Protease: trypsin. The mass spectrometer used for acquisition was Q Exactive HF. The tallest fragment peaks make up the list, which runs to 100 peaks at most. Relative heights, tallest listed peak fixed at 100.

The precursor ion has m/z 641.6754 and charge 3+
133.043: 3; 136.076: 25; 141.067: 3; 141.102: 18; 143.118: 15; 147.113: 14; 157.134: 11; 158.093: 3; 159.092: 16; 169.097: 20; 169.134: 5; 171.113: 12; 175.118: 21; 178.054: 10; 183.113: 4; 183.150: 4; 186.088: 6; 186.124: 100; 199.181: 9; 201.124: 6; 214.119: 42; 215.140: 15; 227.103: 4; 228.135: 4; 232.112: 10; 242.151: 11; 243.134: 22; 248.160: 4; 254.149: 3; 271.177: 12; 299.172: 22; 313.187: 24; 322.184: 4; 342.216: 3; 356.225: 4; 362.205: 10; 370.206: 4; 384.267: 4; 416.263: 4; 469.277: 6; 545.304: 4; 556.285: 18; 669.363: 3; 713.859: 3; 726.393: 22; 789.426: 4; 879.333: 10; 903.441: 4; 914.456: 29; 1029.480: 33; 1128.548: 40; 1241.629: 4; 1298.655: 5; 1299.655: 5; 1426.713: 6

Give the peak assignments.
147.11 -> y1+ +K; 248.16 -> y2+ +T; 362.21 -> y3+ +N; 556.29 -> y5+ +GH; 669.36 -> y6+ +L; 726.39 -> y7+ +G; 914.46 -> y9+ +GM; 1029.48 -> y10+ +D; 1128.55 -> y11+ +V; 1241.63 -> y12+ +I; 1298.66 -> y13+ +G; 1426.71 -> y15+ +GA; 713.86 -> y15++; 214.12 -> b2+ +NV; 313.19 -> b3+ +V; 186.12 -> a2+; 143.12 -> int(VA-CO); 171.11 -> int(VA); 186.09 -> int(GAG); 228.14 -> int(GLG); 242.15 -> int(AIG); 299.17 -> int(IGAG); 1299.66 -> y13+ isotope

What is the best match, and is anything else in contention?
{"NVVAIGAGIVDGMGLGHNTK": "secure"}

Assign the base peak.
The identity of the m/z 186.124 peak is a2+: the first 2 residues (NV), charge 1+, minus CO.

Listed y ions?
y1, y2, y3, y5, y6, y7, y9, y10, y11, y12, y13 and y15.